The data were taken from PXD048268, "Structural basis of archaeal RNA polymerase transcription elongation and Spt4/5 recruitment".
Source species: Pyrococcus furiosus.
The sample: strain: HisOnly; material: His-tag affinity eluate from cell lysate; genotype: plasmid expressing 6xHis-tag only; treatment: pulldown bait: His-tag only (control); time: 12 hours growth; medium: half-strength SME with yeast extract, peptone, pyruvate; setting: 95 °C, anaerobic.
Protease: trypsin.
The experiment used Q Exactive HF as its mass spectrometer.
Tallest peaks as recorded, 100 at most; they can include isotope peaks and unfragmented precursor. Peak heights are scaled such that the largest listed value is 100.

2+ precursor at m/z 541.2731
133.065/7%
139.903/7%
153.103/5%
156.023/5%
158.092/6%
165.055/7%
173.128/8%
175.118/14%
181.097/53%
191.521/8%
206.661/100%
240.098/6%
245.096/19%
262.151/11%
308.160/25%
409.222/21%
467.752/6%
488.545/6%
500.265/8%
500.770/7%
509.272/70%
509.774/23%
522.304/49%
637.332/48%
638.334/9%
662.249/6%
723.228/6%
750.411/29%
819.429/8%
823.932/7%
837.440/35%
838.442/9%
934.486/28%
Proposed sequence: M[Oxidation]PSIDIFSR (high, 99%)
Theoretical neutral mass: 1080.5274 Da; Mass error: +3.9 ppm; Intensity explained: 67%; Cleavages seen: 8 of 8; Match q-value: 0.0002; Source protein: Toprim domain-containing protein (PF1867, Q8TZW0); Position in protein: 205-213; Protein's organism: Pyrococcus furiosus
Peak annotations: 158.092 is y1-NH3 | 175.118 is y1 | 181.097 is b2-CH4SO | 245.096 is b2 | 262.151 is y2 | 409.222 is y3 | 467.752 is y8++ | 509.272 is p-CH4SO++ | 509.774 is p-CH4SO++ isotope | 522.304 is y4 | 637.332 is y5 | 638.334 is y5 isotope | 750.411 is y6 | 819.429 is y7-H2O | 837.440 is y7 | 838.442 is y7 isotope | 934.486 is y8